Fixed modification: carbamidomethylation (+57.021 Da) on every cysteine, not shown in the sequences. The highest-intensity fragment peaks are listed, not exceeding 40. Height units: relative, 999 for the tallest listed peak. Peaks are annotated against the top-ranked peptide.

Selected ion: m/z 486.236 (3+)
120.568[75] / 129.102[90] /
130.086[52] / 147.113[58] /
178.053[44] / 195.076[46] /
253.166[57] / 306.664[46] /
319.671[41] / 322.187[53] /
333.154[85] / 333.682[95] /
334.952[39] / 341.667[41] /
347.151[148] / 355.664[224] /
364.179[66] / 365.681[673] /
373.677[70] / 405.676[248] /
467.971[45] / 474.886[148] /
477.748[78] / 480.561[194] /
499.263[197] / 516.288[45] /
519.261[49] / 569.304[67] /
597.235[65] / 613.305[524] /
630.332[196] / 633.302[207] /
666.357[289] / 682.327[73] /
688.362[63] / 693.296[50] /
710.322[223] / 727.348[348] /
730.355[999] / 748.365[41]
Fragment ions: 147.113 y1, 519.261 y5, 633.302 y6, 730.355 y7, 365.681 y7(2+), 499.263 b4, 613.305 b5, 727.348 b6, 364.179 b6(2+), 129.102 y1-18, 130.086 y1-17, 569.304 y6-64, 666.357 y7-64, 333.682 y7-64(2+), 253.166 b2-17, 710.322 b6-17, 355.664 b6-17(2+), 480.561 prec-17(3+)
Proposed peptide: IRNDNNPNM[Oxidation]S[Dehydrated]GVK, 0.85; anything else, 0.15
Modified residues: oxidation on M9 and dehydration on S10 | Elemental formula: C58H97N21O21S | Calculated monoisotopic mass: 1455.6889 Da | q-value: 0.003 | Protein: Chromosome condensation protein dpy-27 (dpy-27, P48996) | Measured neutral mass: 1455.686 Da | Order taken from the database: I1-D4, M9-V12

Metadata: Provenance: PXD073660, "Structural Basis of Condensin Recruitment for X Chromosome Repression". Organism of origin: Caenorhabditis elegans. Sample conditions: treatment: BS3 cross-linking; dose: 0.5 mM BS3; extract: in-gel trypsin digest of cross-linked bands. Enzyme used for proteolysis: trypsin. Instrument of acquisition: Orbitrap Ascend.